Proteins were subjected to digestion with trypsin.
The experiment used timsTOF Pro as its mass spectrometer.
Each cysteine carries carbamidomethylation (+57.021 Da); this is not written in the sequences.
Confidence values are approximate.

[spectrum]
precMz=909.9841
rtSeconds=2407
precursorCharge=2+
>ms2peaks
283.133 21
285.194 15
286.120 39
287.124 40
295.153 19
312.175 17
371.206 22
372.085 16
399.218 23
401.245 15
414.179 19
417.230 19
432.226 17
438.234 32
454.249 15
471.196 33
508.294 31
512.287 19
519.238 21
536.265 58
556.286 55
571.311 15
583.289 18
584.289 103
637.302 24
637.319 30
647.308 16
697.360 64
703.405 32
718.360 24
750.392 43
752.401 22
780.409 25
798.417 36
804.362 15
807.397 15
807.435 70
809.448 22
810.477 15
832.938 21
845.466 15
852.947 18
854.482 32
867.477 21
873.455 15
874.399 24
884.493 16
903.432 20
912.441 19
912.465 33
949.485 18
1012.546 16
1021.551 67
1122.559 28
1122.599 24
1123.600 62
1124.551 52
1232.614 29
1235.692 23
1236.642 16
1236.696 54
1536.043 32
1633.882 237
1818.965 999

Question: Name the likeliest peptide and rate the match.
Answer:
* GGAPMGLLTLTGLTSHHR 99%

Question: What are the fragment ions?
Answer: 1818.965 (prec), 1633.882 (y15), 584.289 (b7), 807.435 (y7), 1021.551 (y9), 697.360 (b8), 536.265 (y4), 556.286 (a7), 750.392 (y6), 286.120 (internal-PMG), 798.417 (b9), 471.196 (b6), 703.405 (y13 2+), 637.319 (y5), 780.409 (b9-H2O), 1122.599 (y10), 1235.692 (y11), 519.238 (y4-NH3), 512.287 (internal-PMGLL), 295.153 (y2-NH3), 414.179 (b5), 312.175 (y2), 1012.546 (b11)

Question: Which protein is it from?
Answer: Acetyltransferase (CCNA_01531, A0A0H3C9M8), residues 60 to 77.